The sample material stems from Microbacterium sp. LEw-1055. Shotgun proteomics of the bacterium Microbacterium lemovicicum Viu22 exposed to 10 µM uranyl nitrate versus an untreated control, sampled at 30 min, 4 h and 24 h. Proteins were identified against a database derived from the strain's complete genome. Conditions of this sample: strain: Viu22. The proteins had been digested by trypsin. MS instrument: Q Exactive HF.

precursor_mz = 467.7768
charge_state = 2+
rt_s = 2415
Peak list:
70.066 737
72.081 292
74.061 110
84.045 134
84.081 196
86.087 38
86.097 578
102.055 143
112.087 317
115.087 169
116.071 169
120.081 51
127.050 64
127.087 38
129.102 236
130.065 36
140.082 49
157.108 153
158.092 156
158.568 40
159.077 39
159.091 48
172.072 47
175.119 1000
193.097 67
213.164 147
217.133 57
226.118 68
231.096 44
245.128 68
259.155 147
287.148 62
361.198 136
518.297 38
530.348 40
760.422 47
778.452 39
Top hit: RFILTER [98%]
Molecular formula: C42H71N13O11 | Calculated monoisotopic mass: 933.5396 Da | Explained intensity: 49% | Backbone bonds with an ion: 4 of 6 | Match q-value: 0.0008 | Neutral mass: 933.539 Da
Identified fragments: 74.061 (immonium T) | 84.045 (immonium E-H2O) | 86.097 (immonium L/I) | 102.055 (immonium E) | 112.087 (immonium R-NH3) | 120.081 (immonium F) | 157.108 (y1-H2O) | 158.092 (y1-NH3) | 175.119 (y1) | 287.148 (b2-NH3) | 518.297 (y4) | 530.348 (b4) | 778.452 (y6)